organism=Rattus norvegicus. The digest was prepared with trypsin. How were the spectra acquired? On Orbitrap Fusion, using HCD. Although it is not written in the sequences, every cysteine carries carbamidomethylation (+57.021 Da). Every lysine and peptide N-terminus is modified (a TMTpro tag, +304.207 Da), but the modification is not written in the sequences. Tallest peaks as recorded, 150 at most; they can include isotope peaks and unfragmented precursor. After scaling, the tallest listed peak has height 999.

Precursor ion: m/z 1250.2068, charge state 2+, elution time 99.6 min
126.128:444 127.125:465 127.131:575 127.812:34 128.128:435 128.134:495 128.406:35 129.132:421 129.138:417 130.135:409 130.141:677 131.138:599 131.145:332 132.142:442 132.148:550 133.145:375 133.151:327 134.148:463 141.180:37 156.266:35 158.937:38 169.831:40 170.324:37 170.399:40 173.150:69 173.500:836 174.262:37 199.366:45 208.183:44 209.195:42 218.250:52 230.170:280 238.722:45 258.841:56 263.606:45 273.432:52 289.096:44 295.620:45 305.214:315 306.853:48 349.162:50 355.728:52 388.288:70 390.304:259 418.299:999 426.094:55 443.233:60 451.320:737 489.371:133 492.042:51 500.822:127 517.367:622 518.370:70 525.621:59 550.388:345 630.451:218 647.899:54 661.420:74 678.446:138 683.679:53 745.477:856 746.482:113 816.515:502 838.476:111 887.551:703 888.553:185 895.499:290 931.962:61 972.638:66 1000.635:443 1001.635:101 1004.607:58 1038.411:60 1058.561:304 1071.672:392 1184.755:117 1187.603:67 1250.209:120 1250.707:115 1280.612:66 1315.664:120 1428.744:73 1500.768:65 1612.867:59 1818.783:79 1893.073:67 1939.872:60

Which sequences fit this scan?
LVLDAALALQEYGCQVK (high)

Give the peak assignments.
  126.128 reporter
  127.125 reporter
  127.131 reporter
  128.128 reporter
  128.134 reporter
  129.132 reporter
  129.138 reporter
  130.135 reporter
  130.141 reporter
  131.138 reporter
  131.145 reporter
  132.142 reporter
  132.148 reporter
  133.145 reporter
  133.151 reporter
  134.148 reporter
  289.096 internal CQ
  305.214 tag ion
  390.304 a1
  418.299 b1
  451.320 y1
  489.371 a2
  517.367 b2
  518.370 b2 isotope
  550.388 y2
  630.451 b3
  661.420 y3-NH3
  678.446 y3
  745.477 b4
  746.482 b4 isotope
  816.515 b5
  838.476 y4
  887.551 b6
  888.553 b6 isotope
  895.499 y5
  972.638 a7
  1000.635 b7
  1001.635 b7 isotope
  1058.561 y6
  1071.672 b8
  1184.755 b9
  1187.603 y7
  1250.209 p^2
  1250.707 p^2 isotope
  1315.664 y8
  1428.744 y9
  1612.867 y11